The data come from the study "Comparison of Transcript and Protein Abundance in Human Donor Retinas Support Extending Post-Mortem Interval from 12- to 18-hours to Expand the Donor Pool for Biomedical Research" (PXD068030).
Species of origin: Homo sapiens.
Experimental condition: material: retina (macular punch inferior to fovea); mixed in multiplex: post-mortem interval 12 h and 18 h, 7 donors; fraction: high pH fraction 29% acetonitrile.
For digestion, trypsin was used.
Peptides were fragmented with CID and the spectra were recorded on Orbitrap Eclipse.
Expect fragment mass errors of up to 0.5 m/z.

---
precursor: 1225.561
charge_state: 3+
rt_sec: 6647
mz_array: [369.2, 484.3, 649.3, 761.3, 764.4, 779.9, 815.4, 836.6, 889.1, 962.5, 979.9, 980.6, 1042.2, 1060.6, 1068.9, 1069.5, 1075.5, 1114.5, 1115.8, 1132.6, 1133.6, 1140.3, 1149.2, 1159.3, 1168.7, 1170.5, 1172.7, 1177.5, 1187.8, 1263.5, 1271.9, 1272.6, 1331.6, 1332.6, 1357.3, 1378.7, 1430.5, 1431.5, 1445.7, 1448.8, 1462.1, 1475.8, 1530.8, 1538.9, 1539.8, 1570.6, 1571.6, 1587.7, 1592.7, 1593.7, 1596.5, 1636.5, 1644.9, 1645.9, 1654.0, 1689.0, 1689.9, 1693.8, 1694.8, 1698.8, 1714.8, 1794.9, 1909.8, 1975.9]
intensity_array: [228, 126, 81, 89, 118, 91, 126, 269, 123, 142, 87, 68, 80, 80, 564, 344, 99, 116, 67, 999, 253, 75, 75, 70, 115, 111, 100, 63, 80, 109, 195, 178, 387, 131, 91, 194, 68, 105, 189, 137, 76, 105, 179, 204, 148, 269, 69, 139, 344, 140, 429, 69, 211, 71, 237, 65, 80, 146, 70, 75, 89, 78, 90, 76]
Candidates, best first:
#1 [TMTpro]-GFAFDC[Carbamidomethyl]DDVNFTTDNLC[Carbamidomethyl]FVGLM[Oxidation]SMIDPPR	near certain
Molecular formula: C154[13C]7H241N37[15N]2O51S4; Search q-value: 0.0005; From protein: Sodium/potassium-transporting ATPase subunit alpha-3 (ATP1A3, P13637); Measured neutral mass: 3673.661 Da; Order not shown by the fragments: G1-V9, N15-L16, F18-V19, S23-I25, P27-R29
Labelled peaks: y10 1132.6, b16^2 1068.9, b25^2 1596.5, b9 1331.6, b11 1592.7, y10 iso1 1133.6, b26^2 1654.0, y3 369.2, b26-H2O^2 1644.9, y13 1538.9, b19^2 1271.9, y12 1378.7, b10 1445.7, b24-H2O^2 1530.8, b12 1693.8, y8 962.5, b11 iso1 1593.7, b9 iso1 1332.6, y7 815.4, y4 484.3, y10-H2O 1114.5, y20^2 1172.7, y9 1075.5, b21^2 1357.3, b14 1909.8, y18^2 1042.2, b13 1794.9, b17^2 1149.2, b17-H2O^2 1140.3, b12 iso1 1694.8, b22^2 1430.5